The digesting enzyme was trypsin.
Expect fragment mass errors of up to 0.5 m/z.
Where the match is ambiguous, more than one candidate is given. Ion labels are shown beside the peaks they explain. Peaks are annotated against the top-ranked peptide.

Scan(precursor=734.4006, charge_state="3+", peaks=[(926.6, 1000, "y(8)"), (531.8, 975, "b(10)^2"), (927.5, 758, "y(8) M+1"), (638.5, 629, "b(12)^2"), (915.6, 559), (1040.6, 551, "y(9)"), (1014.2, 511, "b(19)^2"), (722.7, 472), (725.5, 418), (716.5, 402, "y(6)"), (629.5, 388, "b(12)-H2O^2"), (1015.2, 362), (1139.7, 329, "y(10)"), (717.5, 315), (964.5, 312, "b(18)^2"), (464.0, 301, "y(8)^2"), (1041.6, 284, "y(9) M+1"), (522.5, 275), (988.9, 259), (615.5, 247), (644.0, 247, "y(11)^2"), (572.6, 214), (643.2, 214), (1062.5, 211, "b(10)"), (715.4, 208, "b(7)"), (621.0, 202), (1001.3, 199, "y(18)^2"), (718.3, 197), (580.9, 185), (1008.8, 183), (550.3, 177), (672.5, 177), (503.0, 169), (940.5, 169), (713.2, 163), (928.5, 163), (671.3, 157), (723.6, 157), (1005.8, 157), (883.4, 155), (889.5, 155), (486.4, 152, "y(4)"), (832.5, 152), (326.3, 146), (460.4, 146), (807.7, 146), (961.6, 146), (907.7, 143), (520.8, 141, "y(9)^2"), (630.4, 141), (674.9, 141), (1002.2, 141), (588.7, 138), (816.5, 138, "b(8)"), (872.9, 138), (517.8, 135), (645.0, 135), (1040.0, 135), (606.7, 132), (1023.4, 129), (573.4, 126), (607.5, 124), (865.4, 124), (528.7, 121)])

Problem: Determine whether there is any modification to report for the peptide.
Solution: Yes, it carries oxidation on M10.

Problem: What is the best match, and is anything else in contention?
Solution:
- AEGTKDITVM[Oxidation]VNPLTEIVVR (confidence 99%)

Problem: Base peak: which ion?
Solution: That peak, m/z 926.6, is y(8): the last 8 residues (PLTEIVVR), charge 1+.

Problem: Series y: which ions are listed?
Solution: y4, y6, y8, y9, y10, y11 and y18.

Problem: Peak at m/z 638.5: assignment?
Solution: The peak at m/z 638.5 is assigned to b(12)^2, which represents the first 12 residues (AEGTKDITVMVN), charge 2+.